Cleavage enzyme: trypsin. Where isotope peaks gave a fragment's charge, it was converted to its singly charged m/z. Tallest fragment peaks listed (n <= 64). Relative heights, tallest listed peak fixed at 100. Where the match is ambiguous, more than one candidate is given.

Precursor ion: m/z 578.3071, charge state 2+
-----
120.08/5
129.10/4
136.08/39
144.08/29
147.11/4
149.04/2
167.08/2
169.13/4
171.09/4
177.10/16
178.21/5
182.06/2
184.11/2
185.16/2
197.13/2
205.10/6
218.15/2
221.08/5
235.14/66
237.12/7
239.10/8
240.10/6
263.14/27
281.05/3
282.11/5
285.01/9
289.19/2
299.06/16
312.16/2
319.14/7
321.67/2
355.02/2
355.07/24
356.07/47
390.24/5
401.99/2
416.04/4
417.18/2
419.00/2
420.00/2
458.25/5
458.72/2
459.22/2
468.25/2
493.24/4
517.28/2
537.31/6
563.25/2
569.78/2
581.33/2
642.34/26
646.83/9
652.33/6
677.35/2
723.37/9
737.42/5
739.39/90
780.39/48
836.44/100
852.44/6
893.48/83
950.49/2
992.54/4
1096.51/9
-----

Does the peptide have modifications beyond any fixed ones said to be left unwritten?
Modifications to report: none.

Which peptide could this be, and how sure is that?
- YVLGADFTAAK (99%)

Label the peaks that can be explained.
imm. F (120.08), y(1)-H2O (129.10), imm. Y (136.08), y(1) (147.11), y(2) (218.15), a(2) (235.14), b(2) (263.14), y(3) (289.19), y(4) (390.24), y(5) (537.31), y(6) (652.33), y(7) (723.37), y(8) (780.39), y(9) (893.48), y(10) (992.54)

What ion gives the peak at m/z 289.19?
The ion y(3) accounts for m/z 289.19: the last 3 residues (AAK), charge 1+.